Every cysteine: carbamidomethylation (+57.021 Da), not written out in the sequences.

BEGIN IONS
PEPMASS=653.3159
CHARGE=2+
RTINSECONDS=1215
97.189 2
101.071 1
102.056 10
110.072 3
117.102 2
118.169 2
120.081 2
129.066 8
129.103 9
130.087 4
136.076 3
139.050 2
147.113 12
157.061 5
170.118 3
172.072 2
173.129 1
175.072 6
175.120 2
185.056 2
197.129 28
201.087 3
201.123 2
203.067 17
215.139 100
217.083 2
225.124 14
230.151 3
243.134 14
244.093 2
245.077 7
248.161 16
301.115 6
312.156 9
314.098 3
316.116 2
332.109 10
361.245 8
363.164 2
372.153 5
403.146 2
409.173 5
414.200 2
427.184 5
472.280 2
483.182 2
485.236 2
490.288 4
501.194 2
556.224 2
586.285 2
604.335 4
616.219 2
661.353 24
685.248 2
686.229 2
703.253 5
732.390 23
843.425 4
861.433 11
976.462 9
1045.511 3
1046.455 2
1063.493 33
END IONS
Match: EISDEAGNEITK
Estimated probability: 99%
Formula: C53H88N14O24
Theoretical neutral mass: 1304.6096 Da
Intensity explained: 83%
Protein: Apolipophorins (Q9U943)
Position in protein: 2467-2478
Precursor neutral mass: 1304.617 Da
Stretches of unproven order: E1-I2
What each peak is:
ion	m/z
AG-CO internal	101.071
a1	102.056
AG internal	129.066
y1-H2O	129.103
y1-NH3	130.087
y1	147.113
GN internal	172.072
IS-CO internal	173.129
SD-CO internal	175.072
SD-H2O internal	185.056
EA internal	201.087
IS internal	201.123
SD internal	203.067
a2	215.139
DE-CO internal	217.083
b2-H2O	225.124
y2-H2O	230.151
b2	243.134
NE internal	244.093
DE internal	245.077
y2	248.161
GNE internal	301.115
b3-H2O	312.156
SDE-H2O internal	314.098
DEA internal	316.116
SDE internal	332.109
y3	361.245
EAGN internal	372.153
SDEA internal	403.146
GNEI internal	414.200
b4-H2O	427.184
y4-H2O	472.280
y4	490.288
b5-H2O	556.224
y5	604.335
y6	661.353
y7	732.390
y8-H2O	843.425
y8	861.433
y9	976.462
y10	1063.493

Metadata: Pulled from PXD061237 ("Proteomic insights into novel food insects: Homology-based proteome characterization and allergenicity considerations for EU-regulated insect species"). Sample details: material: dried whole insect powder. The sample was digested using trypsin. The mass spectrometer used for acquisition was Q Exactive HF.